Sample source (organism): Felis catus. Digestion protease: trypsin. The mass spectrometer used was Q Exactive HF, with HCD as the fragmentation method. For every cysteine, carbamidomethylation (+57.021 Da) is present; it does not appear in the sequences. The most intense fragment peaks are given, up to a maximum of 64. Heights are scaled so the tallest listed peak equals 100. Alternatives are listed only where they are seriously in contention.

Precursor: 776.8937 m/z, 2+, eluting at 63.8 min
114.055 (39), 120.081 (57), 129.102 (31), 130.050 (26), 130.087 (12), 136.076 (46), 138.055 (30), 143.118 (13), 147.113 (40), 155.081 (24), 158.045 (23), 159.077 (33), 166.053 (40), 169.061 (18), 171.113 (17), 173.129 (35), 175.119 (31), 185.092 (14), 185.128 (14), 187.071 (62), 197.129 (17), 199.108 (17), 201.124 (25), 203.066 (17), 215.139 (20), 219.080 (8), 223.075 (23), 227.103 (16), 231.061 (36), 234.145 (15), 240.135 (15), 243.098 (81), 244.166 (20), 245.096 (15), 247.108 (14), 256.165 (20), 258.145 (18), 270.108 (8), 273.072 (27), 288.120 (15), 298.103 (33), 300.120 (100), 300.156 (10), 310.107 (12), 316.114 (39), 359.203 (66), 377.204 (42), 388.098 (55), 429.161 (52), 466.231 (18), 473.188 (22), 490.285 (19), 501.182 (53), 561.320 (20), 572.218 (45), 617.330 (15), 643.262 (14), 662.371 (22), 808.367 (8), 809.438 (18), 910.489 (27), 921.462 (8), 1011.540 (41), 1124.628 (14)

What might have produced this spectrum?
* (ac)-AEGEITTFTALTEK - near certain

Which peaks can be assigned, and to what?
114.055 is b1; 120.081 is immonium F; 129.102 is y1-H2O; 130.087 is y1-NH3; 147.113 is y1; 243.098 is b2; 258.145 is y2-H2O; 298.103 is int. EGE-H2O; 300.120 is b3; 300.156 is int. GEI; 316.114 is int. EGE; 377.204 is y3; 429.161 is b4; 490.285 is y4; 561.320 is y5; 662.371 is y6; 809.438 is y7; 910.489 is y8; 1011.540 is y9; 1124.628 is y10

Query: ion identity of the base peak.
The m/z 300.120 peak is b3, meaning the first 3 residues (AEG), charge 1+.

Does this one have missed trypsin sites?
Missed sites: 0.

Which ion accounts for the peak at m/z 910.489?
What appears at m/z 910.489 is y8, namely the last 8 residues (TFTALTEK), charge 1+.

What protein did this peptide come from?
Multifunctional fusion protein (FGF1, A0A2I2U4K4), residues 2 to 15.